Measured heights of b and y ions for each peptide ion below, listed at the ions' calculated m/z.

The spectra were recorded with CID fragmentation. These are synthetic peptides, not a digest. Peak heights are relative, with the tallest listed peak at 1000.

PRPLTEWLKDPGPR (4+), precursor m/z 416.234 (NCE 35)
(175.119, 30) [y1]
(213.627, 260) [y4++]
(232.653, 70) [b4++]
(254.161, 130) [b2]
(261.489, 40) [y7+++]
(271.140, 80) [y5++]
(272.172, 180) [y2]
(283.176, 150) [b5++]
(323.515, 150) [y8+++]
(329.193, 120) [y3]
(335.188, 90) [y6++]
(347.698, 420) [b6++]
(351.214, 10) [b3]
(366.529, 30) [y9+++]
(374.554, 20) [b9+++]
(391.730, 310) [y7++]
(400.212, 90) [y10+++]
(426.246, 1000) [y4]
(440.737, 100) [b7++]
(445.247, 40) [b11+++]
(464.298, 260) [b4]
(470.258, 100) [y12+++]
(484.769, 350) [y8++]
(497.279, 90) [b8++]
(522.291, 60) [y13+++]
(541.273, 100) [y5]
(549.291, 190) [y9++]
(561.327, 30) [b9++]
(565.346, 100) [b5]
(599.814, 50) [y10++]
(618.840, 230) [b10++]
(669.368, 20) [y6]
(694.388, 130) [b6]
(695.878, 60) [b12++]
(880.468, 30) [b7]
(993.552, 20) [b8]

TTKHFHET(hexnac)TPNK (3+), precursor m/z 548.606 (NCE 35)
(331.198, 10) [b3]
(358.208, 10) [y3]
(376.696, 20) [b6++]
(441.217, 20) [b7++]
(515.246, 20) [y7++]
(657.310, 60) [y9++]
(721.357, 1000) [y10++]
(892.426, 10) [y6]

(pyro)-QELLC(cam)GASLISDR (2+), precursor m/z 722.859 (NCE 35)
(290.146, 70) [y2]
(354.166, 180) [b3]
(377.178, 940) [y3]
(467.250, 380) [b4]
(489.737, 10) [y9++]
(490.262, 530) [y4]
(546.279, 220) [y10++]
(602.821, 110) [y11++]
(603.346, 370) [y5]
(627.281, 390) [b5]
(667.343, 20) [y12++]
(684.302, 210) [b6]
(690.378, 940) [y6]
(755.339, 590) [b7]
(761.415, 110) [y7]
(818.437, 1000) [y8]
(842.371, 180) [b8]
(955.455, 140) [b9]
(978.467, 790) [y9]
(1068.539, 950) [b10]
(1091.551, 20) [y10]
(1155.571, 70) [b11]
(1270.598, 10) [b12]

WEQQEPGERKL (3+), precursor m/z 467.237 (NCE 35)
(208.653, 50) [y3++]
(316.129, 162) [b2]
(350.211, 1000) [y6++]
(414.732, 38) [y7++]
(416.298, 50) [y3]
(444.188, 50) [b3]
(478.762, 88) [y8++]
(542.791, 712) [y9++]
(545.341, 12) [y4]
(572.246, 25) [b4]
(602.362, 38) [y5]
(607.312, 387) [y10++]
(634.805, 12) [b10++]
(699.415, 162) [y6]
(701.289, 75) [b5]

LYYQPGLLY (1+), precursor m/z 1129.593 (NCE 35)
(562.324, 970) [y5]
(568.277, 20) [b4]
(690.382, 80) [y6]
(722.351, 30) [b6]
(835.435, 390) [b7]
(853.445, 80) [y7]
(948.519, 1000) [b8]

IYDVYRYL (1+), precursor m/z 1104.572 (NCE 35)
(392.182, 60) [b3]
(451.266, 20) [y3]
(491.250, 30) [b4]
(614.330, 40) [y4]
(654.313, 20) [b5]
(713.398, 1000) [y5]
(810.414, 270) [b6]
(828.425, 80) [y6]
(973.478, 90) [b7]
(991.488, 320) [y7]

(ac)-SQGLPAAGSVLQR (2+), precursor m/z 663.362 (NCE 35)
(258.108, 40) [b2]
(303.178, 30) [y2]
(315.130, 450) [b3]
(416.262, 80) [y3]
(428.214, 390) [b4]
(449.759, 30) [y9++]
(506.301, 30) [y10++]
(515.330, 30) [y4]
(534.812, 20) [y11++]
(596.304, 30) [b6]
(598.841, 150) [y12++]
(602.362, 50) [y5]
(724.362, 40) [b8]
(730.421, 60) [y7]
(801.458, 10) [y8]
(811.394, 50) [b9]
(898.510, 1000) [y9]
(910.463, 20) [b10]
(1011.595, 20) [y10]
(1023.547, 40) [b11]
(1068.616, 20) [y11]
(1151.605, 20) [b12]